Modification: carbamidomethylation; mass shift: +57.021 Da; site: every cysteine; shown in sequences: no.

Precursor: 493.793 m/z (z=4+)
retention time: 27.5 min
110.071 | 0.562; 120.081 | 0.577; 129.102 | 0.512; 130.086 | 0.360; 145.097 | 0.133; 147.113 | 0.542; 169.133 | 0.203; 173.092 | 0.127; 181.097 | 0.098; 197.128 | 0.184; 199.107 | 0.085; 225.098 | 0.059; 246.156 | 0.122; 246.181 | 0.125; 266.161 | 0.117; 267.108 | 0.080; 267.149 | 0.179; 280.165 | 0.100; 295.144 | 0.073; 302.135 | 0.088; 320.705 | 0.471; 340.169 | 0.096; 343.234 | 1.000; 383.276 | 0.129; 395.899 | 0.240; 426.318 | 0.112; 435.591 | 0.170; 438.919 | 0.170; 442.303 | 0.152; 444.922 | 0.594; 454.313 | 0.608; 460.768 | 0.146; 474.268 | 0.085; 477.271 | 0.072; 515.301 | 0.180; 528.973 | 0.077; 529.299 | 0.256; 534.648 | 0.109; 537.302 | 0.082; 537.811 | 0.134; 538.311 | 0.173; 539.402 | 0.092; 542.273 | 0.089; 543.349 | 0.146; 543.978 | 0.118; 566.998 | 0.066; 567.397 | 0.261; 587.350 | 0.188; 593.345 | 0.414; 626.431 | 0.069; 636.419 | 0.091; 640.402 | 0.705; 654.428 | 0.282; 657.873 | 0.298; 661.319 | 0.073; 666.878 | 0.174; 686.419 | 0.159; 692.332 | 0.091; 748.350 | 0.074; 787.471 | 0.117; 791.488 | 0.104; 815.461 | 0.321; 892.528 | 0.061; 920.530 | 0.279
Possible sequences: {"RLLALSHEHKFPTVPVK": "99%"}
PTMs: none
Share of listed intensity explained: 80%
Cleavages seen: 14 of 16
From protein: Myomesin-1 (MYOM1, P52179)
Residues: 1231-1247
Order not fixed by the main ion series: R1-L3
Ion assignments: 110.071 = Imm-H, 120.081 = Imm-F, 129.102 = y1-H2O, 130.086 = y1-NH3, 147.113 = y1, 169.133 = internal VP-CO, 181.097 = internal PT-H2O, 197.128 = internal VP, 199.107 = internal PT, 225.098 = internal SH, 246.181 = y2, 266.161 = internal HK, 267.108 = internal HE, 320.705 = y6^2, 343.234 = y3, 383.276 = b3, 395.899 = b10^3, 426.318 = a4, 442.303 = y4, 444.922 = b11^3, 454.313 = b4, 460.768 = b8^2, 474.268 = internal KFPT, 477.271 = b12^3, 529.299 = b9^2, 539.402 = a5, 542.273 = internal EHKF, 543.349 = y5, 543.978 = b14^3, 567.397 = b5, 593.345 = b10^2, 626.431 = a6, 636.419 = b6-H2O, 640.402 = y6, 654.428 = b6, 657.873 = b11-H2O^2, 666.878 = b11^2, 787.471 = y7, 791.488 = b7, 815.461 = b14^2, 920.530 = b8

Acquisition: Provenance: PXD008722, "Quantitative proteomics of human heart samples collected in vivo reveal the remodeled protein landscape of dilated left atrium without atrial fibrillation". The analysed material came from Homo sapiens. Sample conditions: material: right atrium biopsy; clinical group: mitral valve regurgitation; fraction: 6. Digestion was done with trypsin. Fragmentation by HCD; spectra measured on Q Exactive.